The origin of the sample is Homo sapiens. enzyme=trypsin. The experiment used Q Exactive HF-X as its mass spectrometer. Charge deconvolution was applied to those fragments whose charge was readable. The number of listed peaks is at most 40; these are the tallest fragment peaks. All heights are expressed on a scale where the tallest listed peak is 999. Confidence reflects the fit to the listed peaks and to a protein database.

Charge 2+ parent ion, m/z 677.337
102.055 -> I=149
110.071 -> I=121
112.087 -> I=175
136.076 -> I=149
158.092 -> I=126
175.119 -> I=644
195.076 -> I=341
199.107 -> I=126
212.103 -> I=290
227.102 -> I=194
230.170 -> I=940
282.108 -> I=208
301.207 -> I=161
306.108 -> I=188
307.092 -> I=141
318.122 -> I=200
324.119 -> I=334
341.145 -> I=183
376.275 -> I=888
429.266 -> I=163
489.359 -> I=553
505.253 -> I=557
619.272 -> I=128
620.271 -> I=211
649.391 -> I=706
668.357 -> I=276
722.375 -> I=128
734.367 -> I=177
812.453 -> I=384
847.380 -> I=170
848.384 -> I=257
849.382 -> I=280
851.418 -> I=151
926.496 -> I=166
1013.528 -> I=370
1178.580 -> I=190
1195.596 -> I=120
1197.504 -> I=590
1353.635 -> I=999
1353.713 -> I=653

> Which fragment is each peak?
- y1, 376.275
- y2, 489.359
- y3, 649.391
- y4, 812.453
- y5, 926.496
- y6, 1013.528
- b2, 212.103
- b3, 341.145
- b2-NH3, 195.076
- b3-NH3, 324.119
- imm. E, 102.055
- imm. Y, 136.076
- tag ion, 230.170

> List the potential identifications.
NPESNYC[+57.0215]LK[+229.1629] (confident)

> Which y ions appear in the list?
y1, y2, y3, y4, y5 and y6.

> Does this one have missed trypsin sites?
Count: 0.